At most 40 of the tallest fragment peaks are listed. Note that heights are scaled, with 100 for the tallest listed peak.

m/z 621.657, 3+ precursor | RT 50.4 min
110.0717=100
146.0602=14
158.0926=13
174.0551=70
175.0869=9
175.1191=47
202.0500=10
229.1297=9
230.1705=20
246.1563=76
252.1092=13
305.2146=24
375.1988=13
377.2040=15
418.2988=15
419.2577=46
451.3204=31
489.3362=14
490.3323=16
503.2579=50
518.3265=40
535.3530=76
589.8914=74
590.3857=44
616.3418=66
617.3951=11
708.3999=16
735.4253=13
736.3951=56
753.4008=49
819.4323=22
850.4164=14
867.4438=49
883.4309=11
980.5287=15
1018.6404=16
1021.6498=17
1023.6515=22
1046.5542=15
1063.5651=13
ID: [TMTpro]-NVW[Dioxidation]M[Oxidation]INHLQEAR (0.90)
Mods: a TMTpro tag on the N-terminus, dioxidation on W3 and oxidation on M4 | Monoisotopic mass: 1861.9430 Da | Intensity explained: 63% | Backbone bonds with an ion: 11 of 11 | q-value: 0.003 | Source protein: Palmitoyltransferase ZDHHC17 (ZDHHC17, Q8IUH5) | Residues: 270-281 | Organism: Homo sapiens | Measured neutral mass: 1861.949 Da
Labelled peaks:
- y1, 175.1191
- y2, 246.1563
- y3, 375.1988
- y4, 503.2579
- y5, 616.3418
- y6, 753.4008
- y6(2+), 377.2040
- y7, 867.4438
- y8, 980.5287
- b1, 419.2577
- b2, 518.3265
- b3, 736.3951
- b4, 883.4309
- y1-NH3, 158.0926
- y2-NH3, 229.1297
- y7-NH3, 850.4164
- y9-CH4SO, 1063.5651
- b4-CH4SO, 819.4323
- b6-CH4SO, 1046.5542
- a2, 490.3323
- a3, 708.3999
- int NH, 252.1092
- immonium H, 110.0717
- tag ion, 305.2146

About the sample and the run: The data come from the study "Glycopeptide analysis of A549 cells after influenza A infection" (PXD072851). Recorded for this sample: organism: Homo sapiens; influenza A virus; strain: A549; material: cells; fraction: F14. The protease here was trypsin. Fragmentation type: HCD.